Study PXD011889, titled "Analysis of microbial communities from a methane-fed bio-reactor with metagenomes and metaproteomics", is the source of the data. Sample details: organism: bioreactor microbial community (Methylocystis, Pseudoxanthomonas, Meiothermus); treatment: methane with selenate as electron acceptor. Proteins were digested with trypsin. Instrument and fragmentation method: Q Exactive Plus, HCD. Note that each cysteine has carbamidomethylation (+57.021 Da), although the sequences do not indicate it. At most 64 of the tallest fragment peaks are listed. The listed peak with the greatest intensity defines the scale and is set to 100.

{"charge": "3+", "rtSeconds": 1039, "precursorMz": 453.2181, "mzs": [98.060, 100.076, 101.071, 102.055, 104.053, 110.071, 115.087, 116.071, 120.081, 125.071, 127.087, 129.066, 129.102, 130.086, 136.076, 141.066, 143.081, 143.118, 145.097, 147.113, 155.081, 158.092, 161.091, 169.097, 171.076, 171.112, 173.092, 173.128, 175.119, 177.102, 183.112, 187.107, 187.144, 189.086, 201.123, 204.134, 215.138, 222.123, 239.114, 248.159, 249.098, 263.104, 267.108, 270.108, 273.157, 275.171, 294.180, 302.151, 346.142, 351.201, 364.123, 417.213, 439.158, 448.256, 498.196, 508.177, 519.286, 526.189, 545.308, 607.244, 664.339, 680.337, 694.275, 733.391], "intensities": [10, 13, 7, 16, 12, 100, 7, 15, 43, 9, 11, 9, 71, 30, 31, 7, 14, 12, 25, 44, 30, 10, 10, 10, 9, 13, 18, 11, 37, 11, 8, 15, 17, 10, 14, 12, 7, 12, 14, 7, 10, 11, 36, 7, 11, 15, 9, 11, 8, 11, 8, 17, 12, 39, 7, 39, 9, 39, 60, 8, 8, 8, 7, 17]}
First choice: HDDASVSTPPGFK
Estimated confidence: 0.99
Formula: C59H88N16O21 | Explained intensity: 56% | Bonds covered: 8 of 12 | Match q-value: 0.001 | Order not fixed by the main ion series: H1-A4, S7-T8
Ion assignments:
mz,ion
147.11,y1
294.18,y2
351.20,y3
448.26,y4
545.31,y5
273.16,y5++
733.39,y7
439.16,b4
526.19,b5
129.10,y1-H2O
130.09,y1-NH3
508.18,b5-H2O
607.24,b6-H2O
694.28,b7-H2O
498.20,a5
127.09,PG-CO internal
155.08,PG internal
161.09,ST-CO internal
169.10,SV-H2O internal
171.08,ST-H2O internal
187.11,SV internal
189.09,ST internal
302.15,PGF internal
110.07,immonium H
120.08,immonium F